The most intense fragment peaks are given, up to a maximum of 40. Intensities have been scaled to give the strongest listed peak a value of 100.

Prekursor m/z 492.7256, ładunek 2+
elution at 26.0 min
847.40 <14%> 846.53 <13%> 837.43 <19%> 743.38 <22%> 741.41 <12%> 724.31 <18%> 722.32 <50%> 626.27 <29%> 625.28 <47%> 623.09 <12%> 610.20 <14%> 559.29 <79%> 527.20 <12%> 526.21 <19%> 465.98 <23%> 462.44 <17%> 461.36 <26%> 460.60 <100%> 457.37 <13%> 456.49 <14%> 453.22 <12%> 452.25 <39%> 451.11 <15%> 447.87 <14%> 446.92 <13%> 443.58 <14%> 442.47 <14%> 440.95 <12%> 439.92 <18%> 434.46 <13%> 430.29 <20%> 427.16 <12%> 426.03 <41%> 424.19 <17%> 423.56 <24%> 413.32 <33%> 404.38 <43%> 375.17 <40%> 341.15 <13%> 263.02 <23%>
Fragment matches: y3 +NNK (375.17), y5 +AL (559.29), y6 +Y (722.32), y7 +D (837.43), b2 +M[+15.9949]D (263.02), b3 +Y (426.03), b5 +AL (610.20), b6 +N (724.31), b3 13C (427.16)
Top hit: M[+15.9949]DYALNNK
Conf.: 95%
PTMs: oxidation on M1; Calculated mass: 983.4382 Da; Precursor mass error: -1.6 ppm; Intensity explained: 30%; Backbone bonds with an ion: 5 of 7; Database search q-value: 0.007

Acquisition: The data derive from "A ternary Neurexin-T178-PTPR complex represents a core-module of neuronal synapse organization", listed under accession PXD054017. Species listed for the study: Mus musculus and Rattus norvegicus. Recorded for this sample: material: brain membrane fraction; treatment: affinity purification with anti-TAFA1; method: Orbitrap Elite, CID top10. Protein digestion was performed with trypsin. Fragmentation: CID. Fragment tolerance: 0.5 m/z.